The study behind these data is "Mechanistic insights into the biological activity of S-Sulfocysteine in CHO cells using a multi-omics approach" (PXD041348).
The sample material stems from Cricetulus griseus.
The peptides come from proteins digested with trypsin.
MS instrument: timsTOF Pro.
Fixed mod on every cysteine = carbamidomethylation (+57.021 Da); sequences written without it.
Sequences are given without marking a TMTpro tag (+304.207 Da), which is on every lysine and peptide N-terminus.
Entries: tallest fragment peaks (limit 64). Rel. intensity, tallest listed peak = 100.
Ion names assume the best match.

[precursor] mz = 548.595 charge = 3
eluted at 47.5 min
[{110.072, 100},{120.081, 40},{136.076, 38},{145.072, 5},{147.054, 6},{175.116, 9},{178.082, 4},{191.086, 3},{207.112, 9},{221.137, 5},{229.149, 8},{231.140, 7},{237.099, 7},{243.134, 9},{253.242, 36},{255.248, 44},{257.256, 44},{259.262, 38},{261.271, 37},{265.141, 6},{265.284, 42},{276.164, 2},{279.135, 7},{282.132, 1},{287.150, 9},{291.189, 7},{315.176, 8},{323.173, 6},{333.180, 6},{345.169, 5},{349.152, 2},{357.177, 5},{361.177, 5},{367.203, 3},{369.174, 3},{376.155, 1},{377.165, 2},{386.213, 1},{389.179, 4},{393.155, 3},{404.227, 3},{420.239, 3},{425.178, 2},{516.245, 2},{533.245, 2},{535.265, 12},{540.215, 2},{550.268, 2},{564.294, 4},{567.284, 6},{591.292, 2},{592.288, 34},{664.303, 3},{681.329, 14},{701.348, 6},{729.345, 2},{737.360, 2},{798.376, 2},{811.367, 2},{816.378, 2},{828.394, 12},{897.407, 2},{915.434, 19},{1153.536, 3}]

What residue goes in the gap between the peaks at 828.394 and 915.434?
Spacing 87.040 -> serine (S), residue mass 87.032.

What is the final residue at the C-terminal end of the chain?
The residue is arginine (R).

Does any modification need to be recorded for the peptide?
No reportable modification.

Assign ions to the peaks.
y1 +R = 175.116 | y2 +T = 276.164 | y3 +Q = 404.227 | y4 +Y = 567.284 | y5 +N = 681.329 | y6 +F = 828.394 | y7 +S = 915.434 | b1 +D = 420.239 | b2 +D = 535.265 | b3 +G = 592.288 | b4 +H = 729.345 | b5 +S = 816.378 | y3-H2O = 386.213 | y5-NH3 = 664.303 | y6-NH3 = 811.367 | y7-H2O = 897.407 | b5-H2O = 798.376 | a3 = 564.294 | a4 = 701.348 | int. FNY = 425.178 | immonium H = 110.072 | immonium F = 120.081 | immonium Y = 136.076

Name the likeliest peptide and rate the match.
1. DDGHSFNYQTR - 99%

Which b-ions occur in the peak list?
b1, b2, b3, b4 and b5.